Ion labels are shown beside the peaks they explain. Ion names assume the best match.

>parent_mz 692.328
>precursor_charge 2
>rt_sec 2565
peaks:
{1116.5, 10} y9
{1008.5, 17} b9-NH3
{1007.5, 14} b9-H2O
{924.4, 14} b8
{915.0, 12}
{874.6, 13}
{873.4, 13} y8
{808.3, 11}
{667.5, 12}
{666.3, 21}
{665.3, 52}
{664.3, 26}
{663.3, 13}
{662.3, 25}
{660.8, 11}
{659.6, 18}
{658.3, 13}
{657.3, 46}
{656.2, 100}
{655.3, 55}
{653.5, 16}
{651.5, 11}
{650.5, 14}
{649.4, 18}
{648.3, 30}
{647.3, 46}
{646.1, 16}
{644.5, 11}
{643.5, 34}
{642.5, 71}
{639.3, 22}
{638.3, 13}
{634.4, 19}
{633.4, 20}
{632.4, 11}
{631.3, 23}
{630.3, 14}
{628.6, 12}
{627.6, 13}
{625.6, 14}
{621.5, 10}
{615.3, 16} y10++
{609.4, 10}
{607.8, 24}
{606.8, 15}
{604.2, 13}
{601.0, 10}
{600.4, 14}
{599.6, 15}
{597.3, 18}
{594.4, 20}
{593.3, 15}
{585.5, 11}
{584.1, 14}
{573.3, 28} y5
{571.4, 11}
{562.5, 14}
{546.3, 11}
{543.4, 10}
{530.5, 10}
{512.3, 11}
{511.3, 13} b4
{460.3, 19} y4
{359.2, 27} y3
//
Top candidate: GPLY(ph)SNVLTPDK (very high)
Chemical formula: C59H95N14O22P; Intensity explained: 13%; Cleavages seen: 6 of 11; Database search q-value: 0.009; Source protein: C2 calcium-dependent domain-containing protein 4C (C2CD4C, Q8TF44); Location: 35-46; Measured neutral mass: 1382.641 Da; Order not fixed by the main ion series: G1-P2, S5-V7, P10-K12

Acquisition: Material from Homo sapiens was analysed. Experimental condition: strain: HEK293 SHP2 knockout; material: cells; genotype: wild-type SHP2; treatment: EGF; extract: global, PT66 phosphotyrosine antibody and PolyMAC enrichment. The peptides come from proteins digested with trypsin. Run on LTQ Orbitrap Velos, fragmented with CID. The fragment scans are low resolution (about ±0.5 m/z).